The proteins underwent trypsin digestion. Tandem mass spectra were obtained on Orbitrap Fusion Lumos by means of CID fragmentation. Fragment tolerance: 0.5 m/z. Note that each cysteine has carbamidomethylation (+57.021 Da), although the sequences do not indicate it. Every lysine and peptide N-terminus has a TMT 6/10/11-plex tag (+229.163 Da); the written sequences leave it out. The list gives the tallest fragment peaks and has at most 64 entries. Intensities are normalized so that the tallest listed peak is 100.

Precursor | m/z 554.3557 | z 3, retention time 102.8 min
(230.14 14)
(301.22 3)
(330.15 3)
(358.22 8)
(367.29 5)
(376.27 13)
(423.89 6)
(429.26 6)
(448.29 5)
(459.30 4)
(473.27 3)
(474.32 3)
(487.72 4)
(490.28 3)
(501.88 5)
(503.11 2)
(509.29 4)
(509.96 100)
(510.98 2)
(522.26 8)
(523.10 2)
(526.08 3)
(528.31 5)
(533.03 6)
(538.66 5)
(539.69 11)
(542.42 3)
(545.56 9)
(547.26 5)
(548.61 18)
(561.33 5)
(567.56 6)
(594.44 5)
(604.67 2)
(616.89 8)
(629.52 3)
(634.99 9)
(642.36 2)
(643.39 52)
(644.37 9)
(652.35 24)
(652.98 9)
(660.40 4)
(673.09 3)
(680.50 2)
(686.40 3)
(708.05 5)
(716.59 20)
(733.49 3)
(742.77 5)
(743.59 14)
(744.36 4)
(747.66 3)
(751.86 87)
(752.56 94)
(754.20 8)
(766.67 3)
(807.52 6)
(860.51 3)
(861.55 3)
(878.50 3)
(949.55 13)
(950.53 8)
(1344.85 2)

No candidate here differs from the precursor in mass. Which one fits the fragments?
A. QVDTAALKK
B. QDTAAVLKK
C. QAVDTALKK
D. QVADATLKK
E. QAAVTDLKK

C
In terms of matched b and y ions, the counts are 11 for A, 11 for B, 14 for C, 11 for D and 9 for E.

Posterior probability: 0.99
Matched peaks: 330.15 [a1], 367.29 [y2++], 376.27 [y1], 423.89 [y3++], 429.26 [b2], 459.30 [y4++], 509.96 [y5++], 528.31 [b3], 548.61 [precursor-H2O+++], 567.56 [y6++], 616.89 [y7++], 643.39 [b4 or b8++], 652.35 [y8++], 716.59 [y2-NH3], 733.49 [y2]